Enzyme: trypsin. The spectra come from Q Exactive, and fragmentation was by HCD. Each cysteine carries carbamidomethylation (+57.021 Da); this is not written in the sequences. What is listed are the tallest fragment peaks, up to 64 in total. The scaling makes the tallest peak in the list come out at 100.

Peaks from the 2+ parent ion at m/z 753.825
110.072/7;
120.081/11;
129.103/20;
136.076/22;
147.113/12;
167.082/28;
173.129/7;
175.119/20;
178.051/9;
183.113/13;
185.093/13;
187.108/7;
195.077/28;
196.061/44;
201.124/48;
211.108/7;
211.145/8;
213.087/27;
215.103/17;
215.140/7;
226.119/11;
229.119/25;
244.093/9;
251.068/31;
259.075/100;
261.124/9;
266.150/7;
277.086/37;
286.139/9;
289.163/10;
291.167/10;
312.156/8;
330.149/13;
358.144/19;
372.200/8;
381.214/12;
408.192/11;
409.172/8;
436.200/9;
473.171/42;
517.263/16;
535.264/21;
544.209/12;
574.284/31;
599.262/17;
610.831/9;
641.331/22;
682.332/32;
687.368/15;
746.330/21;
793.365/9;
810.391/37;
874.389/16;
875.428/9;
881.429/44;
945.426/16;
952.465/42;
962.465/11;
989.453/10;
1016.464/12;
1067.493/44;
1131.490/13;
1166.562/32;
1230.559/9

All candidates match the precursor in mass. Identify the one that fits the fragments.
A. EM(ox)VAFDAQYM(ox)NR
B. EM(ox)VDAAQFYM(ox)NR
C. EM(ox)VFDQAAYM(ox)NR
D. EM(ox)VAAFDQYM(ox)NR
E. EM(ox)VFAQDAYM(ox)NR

The answer is B, EM(ox)VDAAQFYM(ox)NR.

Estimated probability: 99%
Assignments:
- 175.119: y1+
- 289.163: y2+
- 436.200: y3+
- 599.262: y4+
- 746.330: y5+
- 874.389: y6+
- 945.426: y7+
- 1016.464: y8+
- 1131.490: y9+
- 1230.559: y10+
- 277.086: b2+
- 372.200: y3-CH4SO+
- 535.264: y4-CH4SO+
- 682.332: y5-CH4SO+
- 810.391: y6-CH4SO+
- 881.429: y7-CH4SO+
- 952.465: y8-CH4SO+
- 1067.493: y9-CH4SO+
- 1166.562: y10-CH4SO+
- 213.087: b2-CH4SO+
- 259.075: b2-H2O+
- 312.156: b3-CH4SO+
- 358.144: b3-H2O+
- 473.171: b4-H2O+
- 544.209: b5-H2O+
- 286.139: int(VDA)
- 120.081: Imm-F
- 136.076: Imm-Y